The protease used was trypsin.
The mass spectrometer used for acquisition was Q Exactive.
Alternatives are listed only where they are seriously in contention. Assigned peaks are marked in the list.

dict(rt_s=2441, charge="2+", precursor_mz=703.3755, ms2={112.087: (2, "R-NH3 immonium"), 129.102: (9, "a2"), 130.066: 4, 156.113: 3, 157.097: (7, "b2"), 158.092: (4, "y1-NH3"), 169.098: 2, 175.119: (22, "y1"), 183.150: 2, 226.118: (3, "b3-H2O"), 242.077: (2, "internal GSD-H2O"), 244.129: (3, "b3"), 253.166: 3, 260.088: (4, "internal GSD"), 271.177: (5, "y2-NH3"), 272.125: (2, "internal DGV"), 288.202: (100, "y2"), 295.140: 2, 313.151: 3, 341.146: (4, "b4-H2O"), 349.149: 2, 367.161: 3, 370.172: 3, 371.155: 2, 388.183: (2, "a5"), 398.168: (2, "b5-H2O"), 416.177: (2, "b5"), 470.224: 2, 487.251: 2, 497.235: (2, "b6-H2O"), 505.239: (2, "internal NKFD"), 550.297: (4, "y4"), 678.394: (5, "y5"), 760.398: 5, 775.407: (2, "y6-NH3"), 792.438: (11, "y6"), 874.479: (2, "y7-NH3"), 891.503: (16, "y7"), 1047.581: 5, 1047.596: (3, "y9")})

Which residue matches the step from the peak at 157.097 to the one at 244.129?
The gap comes to 87.032. The residue that fits is serine (S), residue mass 87.032.

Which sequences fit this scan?
VGSDGVVNKFDIR - very high, 99%

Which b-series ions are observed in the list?
b2, b3 and b5.

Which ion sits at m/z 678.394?
m/z: 678.394 | Ion: y5 | Description: the last 5 residues (KFDIR), charge 1+

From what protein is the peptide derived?
S-ribosylhomocysteine lyase (luxS, A0A0B6AFJ2), residues 27 to 39.

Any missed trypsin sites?
No cut occurred after K9, so the count is 1.